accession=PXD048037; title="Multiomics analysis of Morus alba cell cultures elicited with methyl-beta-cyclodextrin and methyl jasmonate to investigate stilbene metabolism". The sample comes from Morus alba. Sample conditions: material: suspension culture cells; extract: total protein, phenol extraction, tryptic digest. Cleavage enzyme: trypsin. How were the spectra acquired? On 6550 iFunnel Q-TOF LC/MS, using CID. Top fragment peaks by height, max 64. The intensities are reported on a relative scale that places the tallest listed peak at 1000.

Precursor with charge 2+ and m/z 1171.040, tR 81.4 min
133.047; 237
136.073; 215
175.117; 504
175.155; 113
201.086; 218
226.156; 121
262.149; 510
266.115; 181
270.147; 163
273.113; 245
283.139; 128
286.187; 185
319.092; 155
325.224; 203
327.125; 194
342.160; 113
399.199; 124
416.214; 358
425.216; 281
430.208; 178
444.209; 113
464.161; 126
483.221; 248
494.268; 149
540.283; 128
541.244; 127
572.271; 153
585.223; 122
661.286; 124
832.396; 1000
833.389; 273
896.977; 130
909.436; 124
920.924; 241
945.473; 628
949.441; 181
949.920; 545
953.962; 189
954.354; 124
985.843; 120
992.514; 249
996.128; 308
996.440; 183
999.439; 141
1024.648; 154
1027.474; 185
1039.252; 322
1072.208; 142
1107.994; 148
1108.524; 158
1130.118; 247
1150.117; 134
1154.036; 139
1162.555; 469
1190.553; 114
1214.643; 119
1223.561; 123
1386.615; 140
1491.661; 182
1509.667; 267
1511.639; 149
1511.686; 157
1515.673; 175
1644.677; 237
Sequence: ASEGVGPVEEYDYLPYFYSR
Match confidence: 98%
Modified residues: none; Calculated mass: 2340.0586 Da; Share of listed intensity explained: 42%; Protein: monodehydroascorbate reductase (NADH) (L484_013778, W9QI51); Location: 331-350; Observed mass: 2340.065 Da
Ion assignments:
136.073  imm Y
175.117  y(1)
262.149  y(2)
327.125  b(4)-H2O
416.214  a(5)
425.216  y(3)
444.209  b(5)
483.221  b(6)-H2O
572.271  y(4)
832.396  y(6)
920.924  y(14)++
945.473  y(7)
949.441  y(15)++
1027.474  y(17)++
1108.524  y(8)
1223.561  y(9)
1386.615  y(10)
1491.661  b(14)-H2O
1509.667  b(14)
1515.673  y(11)